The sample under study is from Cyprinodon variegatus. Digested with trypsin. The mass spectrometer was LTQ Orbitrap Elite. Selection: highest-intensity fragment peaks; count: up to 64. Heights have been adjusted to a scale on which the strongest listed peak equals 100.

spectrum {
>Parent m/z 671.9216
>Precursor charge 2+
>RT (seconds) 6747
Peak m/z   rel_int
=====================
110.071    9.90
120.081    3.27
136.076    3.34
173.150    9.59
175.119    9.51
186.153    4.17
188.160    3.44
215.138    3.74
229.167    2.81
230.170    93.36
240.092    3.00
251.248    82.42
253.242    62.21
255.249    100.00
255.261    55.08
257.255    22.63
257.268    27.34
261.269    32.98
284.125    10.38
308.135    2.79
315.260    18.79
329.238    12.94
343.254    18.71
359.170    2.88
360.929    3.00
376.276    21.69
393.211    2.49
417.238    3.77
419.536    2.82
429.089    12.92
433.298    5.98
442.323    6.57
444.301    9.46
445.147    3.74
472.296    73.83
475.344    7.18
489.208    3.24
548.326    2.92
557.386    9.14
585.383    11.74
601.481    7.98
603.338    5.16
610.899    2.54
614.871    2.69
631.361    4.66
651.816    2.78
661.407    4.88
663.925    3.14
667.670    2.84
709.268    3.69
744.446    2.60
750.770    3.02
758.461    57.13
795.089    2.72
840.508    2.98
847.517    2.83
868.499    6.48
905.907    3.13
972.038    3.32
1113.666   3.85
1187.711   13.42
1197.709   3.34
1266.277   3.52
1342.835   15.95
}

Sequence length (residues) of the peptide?
Peptide length = 8 residues.

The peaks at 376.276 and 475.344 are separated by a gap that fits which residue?
The interval measures 99.068 and matches valine (V), residue mass 99.068.

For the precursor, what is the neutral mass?
M = (m/z − 1.00728) × 2 = 1341.829 Da.

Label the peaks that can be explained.
376.28 (y1); 475.34 (y2); 661.41 (y4); 758.46 (y5); 343.25 (b1); 472.30 (b2); 585.38 (b3); 868.50 (b6); 315.26 (a1); 444.30 (a2); 557.39 (a3); 840.51 (a6); 1342.84 (precursor); 284.13 (internal PGE); 230.17 (tag ion)

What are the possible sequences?
1. (tmt)-IEIPGEVK(tmt): 95%

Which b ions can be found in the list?
b1, b2, b3 and b6.

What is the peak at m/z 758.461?
The identity of the m/z 758.461 peak is y5: the last 5 residues (PGEVK), charge 1+.

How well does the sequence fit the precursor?
Expected m/z 671.9210; deviation +1.0 ppm.

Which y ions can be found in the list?
y1, y2, y4 and y5.